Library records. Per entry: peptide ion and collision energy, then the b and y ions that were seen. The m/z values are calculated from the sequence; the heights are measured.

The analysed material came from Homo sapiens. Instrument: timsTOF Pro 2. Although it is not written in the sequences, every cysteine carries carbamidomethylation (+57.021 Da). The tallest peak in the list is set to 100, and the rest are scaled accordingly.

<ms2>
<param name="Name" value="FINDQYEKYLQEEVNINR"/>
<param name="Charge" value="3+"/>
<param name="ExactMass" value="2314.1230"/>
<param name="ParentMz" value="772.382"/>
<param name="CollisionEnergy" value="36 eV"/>
<mz>261.160 289.162 402.246 490.230 501.254 516.289 615.357 618.288 703.375 744.400 767.897 849.428 873.442 910.394 970.971 1001.501 1027.993 1038.489 1114.585 1201.552 1314.636 1534.786</mz>
<I>34 63 33 37 82 41 36 100 18 38 69 88 92 41 30 47 75 30 15 47 34 18</I>
<assignment>"b(2)" "y(2)" "y(3)" "b(4)" "y(8)++" "y(4)" "y(5)" "b(5)" "y(11)++" "y(6)" "y(12)++" "y(13)++" "y(7)" "b(7)" "y(15)++" "y(8)" "y(16)++" "b(8)" "y(9)" "b(9)" "b(10)" "y(12)"</assignment>
</ms2>

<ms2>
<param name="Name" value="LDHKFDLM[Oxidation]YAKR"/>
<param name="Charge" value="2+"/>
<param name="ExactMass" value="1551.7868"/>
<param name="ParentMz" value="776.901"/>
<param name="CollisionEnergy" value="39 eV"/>
<mz>366.177 374.251 494.272 537.314 641.341 756.367 797.434 1059.529 1179.550 1187.624</mz>
<I>51 21 19 96 42 60 19 21 96 100</I>
<assignment>"b(3)" "y(3)" "b(4)" "y(4)" "b(5)" "b(6)" "y(6)" "y(8)" "b(9)" "y(9)"</assignment>
</ms2>

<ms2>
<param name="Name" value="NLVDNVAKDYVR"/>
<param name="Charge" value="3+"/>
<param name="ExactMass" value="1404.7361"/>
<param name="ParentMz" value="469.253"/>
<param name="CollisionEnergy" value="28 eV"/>
<mz>327.203 340.690 437.251 442.230 540.278 552.278 680.373 751.410 850.478</mz>
<I>51 100 43 21 21 19 89 42 21</I>
<assignment>"b(3)" "y(5)++" "y(3)" "b(4)" "y(9)++" "y(4)" "y(5)" "y(6)" "y(7)"</assignment>
</ms2>

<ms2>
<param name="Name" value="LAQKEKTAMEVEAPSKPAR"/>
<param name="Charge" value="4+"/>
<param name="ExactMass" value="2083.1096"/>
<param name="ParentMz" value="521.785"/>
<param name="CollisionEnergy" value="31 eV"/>
<mz>246.156 313.187 328.198 343.209 363.716 400.237 471.304 477.772 501.276 542.293 558.336 570.325 643.332 655.389 693.856 698.420 726.426 757.903 799.467 855.468 886.472 954.537 1083.579 1130.587</mz>
<I>17 26 57 60 27 35 42 27 35 31 21 17 18 100 20 41 41 18 28 8 16 23 30 18</I>
<assignment>"y(2)" "b(3)" "y(6)++" "y(3)" "y(7)++" "b(7)++" "y(4)" "y(9)++" "b(9)++" "y(10)++" "y(5)" "b(5)" "y(12)++" "y(6)" "y(13)++" "b(6)" "y(7)" "y(14)++" "b(7)" "y(8)" "y(16)++" "y(9)" "y(10)" "b(10)"</assignment>
</ms2>